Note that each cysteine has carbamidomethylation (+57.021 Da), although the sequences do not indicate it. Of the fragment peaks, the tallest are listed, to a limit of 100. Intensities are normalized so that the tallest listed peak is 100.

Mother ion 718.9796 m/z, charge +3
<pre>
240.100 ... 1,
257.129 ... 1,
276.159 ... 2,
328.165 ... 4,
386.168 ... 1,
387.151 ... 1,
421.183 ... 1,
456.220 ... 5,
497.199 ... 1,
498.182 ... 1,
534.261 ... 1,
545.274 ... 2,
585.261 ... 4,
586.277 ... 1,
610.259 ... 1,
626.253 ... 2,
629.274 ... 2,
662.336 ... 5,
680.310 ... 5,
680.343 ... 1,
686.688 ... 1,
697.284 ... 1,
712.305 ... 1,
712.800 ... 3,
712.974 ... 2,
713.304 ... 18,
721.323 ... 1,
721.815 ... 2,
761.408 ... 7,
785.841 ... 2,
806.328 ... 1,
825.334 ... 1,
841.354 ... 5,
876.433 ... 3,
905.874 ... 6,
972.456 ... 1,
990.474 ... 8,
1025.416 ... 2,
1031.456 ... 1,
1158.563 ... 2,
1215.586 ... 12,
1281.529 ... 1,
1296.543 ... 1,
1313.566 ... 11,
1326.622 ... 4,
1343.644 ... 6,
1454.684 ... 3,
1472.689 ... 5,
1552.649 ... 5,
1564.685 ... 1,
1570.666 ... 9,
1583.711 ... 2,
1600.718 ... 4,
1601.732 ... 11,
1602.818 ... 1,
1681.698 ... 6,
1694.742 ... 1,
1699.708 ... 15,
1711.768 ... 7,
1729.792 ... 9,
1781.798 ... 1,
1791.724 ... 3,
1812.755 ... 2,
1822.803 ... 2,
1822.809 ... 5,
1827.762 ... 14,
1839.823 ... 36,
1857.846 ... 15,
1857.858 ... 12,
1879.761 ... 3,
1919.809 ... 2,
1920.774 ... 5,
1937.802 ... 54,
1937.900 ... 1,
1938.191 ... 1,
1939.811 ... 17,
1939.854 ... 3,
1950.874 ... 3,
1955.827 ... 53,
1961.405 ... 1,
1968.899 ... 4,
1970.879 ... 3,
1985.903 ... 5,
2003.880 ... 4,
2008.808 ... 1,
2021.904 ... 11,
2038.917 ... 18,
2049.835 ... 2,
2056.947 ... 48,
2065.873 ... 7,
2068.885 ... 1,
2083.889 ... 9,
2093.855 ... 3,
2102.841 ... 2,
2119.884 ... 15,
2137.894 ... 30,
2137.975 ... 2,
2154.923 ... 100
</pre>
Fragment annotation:
ion	m/z
y2+ +EK	276.159
y5+ +KEE	662.336
y6+ +V	761.408
y7+ +D	876.433
y8+ +N	990.474
y9++ +V	545.274
y11+ +GS[Phospho]	1313.566
y12++ +Q	721.323
y13+ +E	1570.666
y13++	785.841
y14+ +E	1699.708
y15+ +Q	1827.762
y16+ +Q	1955.827
y17+ +Q	2083.889
b3+ +AQQ	328.165
b4+ +Q	456.220
b5+ +E	585.261
b16+	1879.761
b17+ +E	2008.808
y8-H2O+	972.456
y10-H3PO4+	1158.563
y11-H3PO4+	1215.586
y12-H3PO4+	1343.644
y12-H2O++	712.305
y12-NH3++	712.800
y13-H3PO4+	1472.689
y13-H2O+	1552.649
y14-H3PO4+	1601.732
y14-H2O+	1681.698
y14-H2O++	841.354
y15-H3PO4+	1729.792
y15-NH3++	905.874
y16-H3PO4+	1857.846
y16-H2O+	1937.802
y17-H3PO4+	1985.903
y17-H2O+	2065.873
b6-NH3+	697.284
b7-NH3+	825.334
b12-H3PO4+	1296.543
b16-H3PO4+	1781.798
p-H2O+++	712.974
p-NH3+++	713.304
p+	2154.923
QQE internal	386.168
QEE internal	387.151
Best match: AQQQEEQGS[Phospho]VNDVKEEEK
Confidence in the match: 0.99
PTMs: phosphorylation on S9; Precursor mass error: +2.6 ppm; Share of listed intensity explained: 60%; Backbone bonds with an ion: 14 of 17; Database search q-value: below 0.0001; Species: Homo sapiens; Precursor neutral mass: 2153.917 Da

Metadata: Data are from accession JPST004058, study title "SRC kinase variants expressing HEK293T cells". The sample analysed here came from Homo sapiens. Recorded for this sample: strain: HEK293T; material: cell lysate; extract: TiO2 phosphopeptide enrichment. Proteolytic enzyme: trypsin.